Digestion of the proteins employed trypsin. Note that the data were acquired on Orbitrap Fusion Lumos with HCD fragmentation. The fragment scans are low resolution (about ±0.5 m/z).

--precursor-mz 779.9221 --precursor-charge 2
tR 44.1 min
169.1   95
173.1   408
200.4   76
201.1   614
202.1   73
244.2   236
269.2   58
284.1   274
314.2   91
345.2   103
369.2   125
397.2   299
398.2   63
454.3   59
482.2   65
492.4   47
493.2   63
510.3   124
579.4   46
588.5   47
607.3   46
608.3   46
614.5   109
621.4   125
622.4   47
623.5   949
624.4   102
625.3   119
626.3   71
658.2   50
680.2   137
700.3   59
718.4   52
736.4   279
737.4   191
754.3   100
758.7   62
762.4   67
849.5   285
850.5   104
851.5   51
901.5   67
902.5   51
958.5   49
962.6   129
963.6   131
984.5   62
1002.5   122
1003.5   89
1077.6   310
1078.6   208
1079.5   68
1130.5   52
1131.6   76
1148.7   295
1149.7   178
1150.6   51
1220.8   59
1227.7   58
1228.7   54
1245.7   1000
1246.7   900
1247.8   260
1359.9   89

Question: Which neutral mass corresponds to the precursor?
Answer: M = (m/z − 1.00728) × 2 = 1557.830 Da.

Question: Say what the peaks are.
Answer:
  173.1 a2
  201.1 b2
  244.2 y2
  314.2 b3
  345.2 y3
  454.3 a5
  492.4 y4
  579.4 b6-H2O
  614.5 y11-H2O 2+
  621.4 y5
  622.4 y5 13C
  623.5 y11 2+
  680.2 y12 2+
  718.4 y6-H2O
  736.4 y6
  849.5 y7
  850.5 y7 13C
  962.6 y8
  1077.6 y9
  1078.6 y9 13C
  1130.5 y10-H2O
  1131.6 y10-NH3
  1148.7 y10
  1149.7 y10 13C
  1227.7 y11-H2O
  1245.7 y11
  1246.7 y11 13C

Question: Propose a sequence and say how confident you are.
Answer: {"SLLPADLIDEFTPK": "99%"}

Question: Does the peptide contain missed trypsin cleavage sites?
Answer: Missed cleavages: none.

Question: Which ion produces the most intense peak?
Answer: The ion y11 accounts for m/z 1245.7: the last 11 residues (PADLIDEFTPK), charge 1+.